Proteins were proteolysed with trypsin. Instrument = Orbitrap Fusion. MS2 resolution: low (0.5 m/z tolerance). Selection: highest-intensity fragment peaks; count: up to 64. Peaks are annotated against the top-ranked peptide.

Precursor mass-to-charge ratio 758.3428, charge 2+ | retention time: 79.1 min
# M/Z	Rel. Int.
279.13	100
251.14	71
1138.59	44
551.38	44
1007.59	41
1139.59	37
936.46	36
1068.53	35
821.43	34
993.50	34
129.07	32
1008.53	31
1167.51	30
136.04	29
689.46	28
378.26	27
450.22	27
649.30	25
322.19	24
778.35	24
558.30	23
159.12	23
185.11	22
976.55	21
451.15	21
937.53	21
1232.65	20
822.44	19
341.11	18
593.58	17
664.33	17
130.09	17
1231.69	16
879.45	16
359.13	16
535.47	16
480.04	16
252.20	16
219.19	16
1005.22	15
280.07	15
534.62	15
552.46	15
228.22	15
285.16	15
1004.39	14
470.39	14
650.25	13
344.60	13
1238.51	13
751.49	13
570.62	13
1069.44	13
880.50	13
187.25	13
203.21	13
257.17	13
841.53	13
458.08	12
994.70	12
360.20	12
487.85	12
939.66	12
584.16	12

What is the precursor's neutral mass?
Using (m/z − 1.00728) × 2, the mass is 1514.671 Da.

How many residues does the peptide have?
Residues: 13.

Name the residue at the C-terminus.
R, that is, arginine.

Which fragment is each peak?
* 136.04 = Y immonium
* 251.14 = a(2)
* 279.13 = b(2)
* 322.19 = y(2)
* 378.26 = b(3)
* 649.30 = y(5)
* 650.25 = y(5) isotope
* 821.43 = y(7)
* 822.44 = y(7) isotope
* 936.46 = y(8)
* 937.53 = y(8) isotope
* 1007.59 = y(9)
* 1008.53 = y(9) isotope
* 1138.59 = y(10)
* 1139.59 = y(10) isotope

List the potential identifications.
#1 DYVMADGDVVEFR [99%]

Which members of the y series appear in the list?
y2, y5, y7, y8, y9 and y10.

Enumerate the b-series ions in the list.
b2 and b3.